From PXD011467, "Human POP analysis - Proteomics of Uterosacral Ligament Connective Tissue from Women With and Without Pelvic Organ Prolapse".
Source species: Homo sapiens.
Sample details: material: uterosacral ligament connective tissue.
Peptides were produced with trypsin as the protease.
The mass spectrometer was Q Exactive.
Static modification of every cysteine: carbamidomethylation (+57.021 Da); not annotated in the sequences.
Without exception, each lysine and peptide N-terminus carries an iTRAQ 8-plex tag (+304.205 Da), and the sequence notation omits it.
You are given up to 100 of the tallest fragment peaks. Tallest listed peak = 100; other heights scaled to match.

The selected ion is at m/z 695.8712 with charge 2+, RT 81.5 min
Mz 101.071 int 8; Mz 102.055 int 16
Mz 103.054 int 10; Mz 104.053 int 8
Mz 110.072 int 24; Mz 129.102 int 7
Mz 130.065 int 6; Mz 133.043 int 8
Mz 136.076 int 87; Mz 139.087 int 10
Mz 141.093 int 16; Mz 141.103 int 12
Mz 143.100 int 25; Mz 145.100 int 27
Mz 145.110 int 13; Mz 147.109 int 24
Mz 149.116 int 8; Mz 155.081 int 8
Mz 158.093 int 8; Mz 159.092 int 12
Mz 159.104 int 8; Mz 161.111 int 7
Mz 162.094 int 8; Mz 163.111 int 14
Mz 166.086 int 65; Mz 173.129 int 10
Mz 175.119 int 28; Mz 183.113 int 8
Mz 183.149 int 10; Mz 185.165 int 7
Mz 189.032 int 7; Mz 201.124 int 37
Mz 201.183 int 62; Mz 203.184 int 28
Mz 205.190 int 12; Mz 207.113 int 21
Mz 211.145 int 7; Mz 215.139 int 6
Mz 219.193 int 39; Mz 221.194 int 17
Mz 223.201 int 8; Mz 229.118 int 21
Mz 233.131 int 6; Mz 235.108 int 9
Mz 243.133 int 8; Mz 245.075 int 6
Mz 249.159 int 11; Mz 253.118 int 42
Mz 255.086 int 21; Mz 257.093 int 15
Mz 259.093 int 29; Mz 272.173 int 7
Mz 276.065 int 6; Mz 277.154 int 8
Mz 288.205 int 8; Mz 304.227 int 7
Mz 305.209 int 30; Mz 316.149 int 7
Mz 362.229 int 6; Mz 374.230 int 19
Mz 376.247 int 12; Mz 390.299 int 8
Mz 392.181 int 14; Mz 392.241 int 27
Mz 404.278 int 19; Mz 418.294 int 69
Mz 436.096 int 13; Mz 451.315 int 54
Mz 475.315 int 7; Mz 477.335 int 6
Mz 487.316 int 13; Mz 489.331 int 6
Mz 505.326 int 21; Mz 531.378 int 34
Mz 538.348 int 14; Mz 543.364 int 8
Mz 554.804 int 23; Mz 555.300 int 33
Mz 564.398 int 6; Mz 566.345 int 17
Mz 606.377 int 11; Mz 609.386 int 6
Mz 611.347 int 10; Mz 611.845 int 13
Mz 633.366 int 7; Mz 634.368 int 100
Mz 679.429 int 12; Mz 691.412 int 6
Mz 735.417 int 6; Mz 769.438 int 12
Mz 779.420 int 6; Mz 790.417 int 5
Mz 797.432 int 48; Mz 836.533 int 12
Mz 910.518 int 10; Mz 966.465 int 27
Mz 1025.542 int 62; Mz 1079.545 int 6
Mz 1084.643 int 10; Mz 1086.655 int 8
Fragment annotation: 166.086: y1+ +F, 253.118: y2+ +S, 392.241: b1+ +S, 505.326: b2+ +L, 634.368: b3+ +E, 797.432: b4+ +Y, 910.518: b5+ +L, 1025.542: b6+ +D, 235.108: y2-H2O+, 487.316: b2-H2O+, 779.420: b4-H2O+, 477.335: a2+, 606.377: a3+, 769.438: a4+, 316.149: internal-DLS, 392.181: internal-YLD, 102.055: Imm-E, 136.076: Imm-Y, 305.209: tag ion
Matches: {"SLEYLDLSF": "99%"}
PTMs: only the fixed ones; Precursor error: -4.0 ppm; Matched intensity: 33%; Cleavages seen: 8 of 8; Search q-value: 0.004; Protein: Lumican (LUM, P51884); Position in protein: 185-193; Species: Homo sapiens; Peptide ends: one end was not made by the enzyme; Stretches of unproven order: none